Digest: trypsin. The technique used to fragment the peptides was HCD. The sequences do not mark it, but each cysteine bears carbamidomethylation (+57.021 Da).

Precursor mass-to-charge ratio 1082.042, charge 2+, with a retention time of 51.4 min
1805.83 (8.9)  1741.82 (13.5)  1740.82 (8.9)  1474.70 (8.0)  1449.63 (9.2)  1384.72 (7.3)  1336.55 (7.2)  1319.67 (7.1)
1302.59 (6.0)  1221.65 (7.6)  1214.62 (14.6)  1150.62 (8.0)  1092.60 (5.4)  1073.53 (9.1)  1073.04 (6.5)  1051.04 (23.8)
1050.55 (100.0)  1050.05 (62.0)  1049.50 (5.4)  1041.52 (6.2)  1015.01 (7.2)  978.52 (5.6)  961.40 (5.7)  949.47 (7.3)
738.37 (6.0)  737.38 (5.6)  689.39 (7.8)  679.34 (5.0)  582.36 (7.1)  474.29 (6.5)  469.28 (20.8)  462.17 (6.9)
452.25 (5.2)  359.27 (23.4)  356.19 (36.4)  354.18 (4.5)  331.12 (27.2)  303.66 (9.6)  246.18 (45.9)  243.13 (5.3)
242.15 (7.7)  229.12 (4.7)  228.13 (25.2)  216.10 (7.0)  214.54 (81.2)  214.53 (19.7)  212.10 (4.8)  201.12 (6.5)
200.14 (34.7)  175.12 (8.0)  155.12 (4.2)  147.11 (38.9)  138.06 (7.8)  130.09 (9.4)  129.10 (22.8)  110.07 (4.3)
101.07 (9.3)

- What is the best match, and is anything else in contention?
  NLQLLM(+15.99)DRVDEMSQDIVK [high, 99%]

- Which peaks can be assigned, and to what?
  [(101.07, "Imm-Q"), (129.10, "y1-H2O"), (130.09, "y1-NH3"), (147.11, "y1"), (200.14, "a2"), (228.13, "b2"), (246.18, "y2"), (331.12, "int(SQD)"), (356.19, "b3"), (359.27, "y3"), (452.25, "b4-NH3"), (462.17, "int(MSQD)"), (469.28, "b4"), (474.29, "y4"), (582.36, "b5"), (689.39, "y6"), (949.47, "y8"), (1050.05, "precursor-CH4SO(2+)"), (1050.55, "precursor-CH4SO(2+)+i"), (1073.04, "precursor-H2O(2+)"), (1073.53, "precursor-NH3(2+)"), (1150.62, "b10-CH4SO"), (1214.62, "b10"), (1319.67, "y11"), (1474.70, "b12"), (1740.82, "b15-CH4SO"), (1741.82, "b15-CH4SO+i")]

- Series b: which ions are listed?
  b2, b3, b4, b5, b10 and b12.

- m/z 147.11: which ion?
  You are looking at y1 at m/z 147.11, which corresponds to the last residue (K), charge 1+.

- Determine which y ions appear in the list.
  y1, y2, y3, y4, y6, y8 and y11.

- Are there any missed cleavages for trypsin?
  It contains 1, located after R8.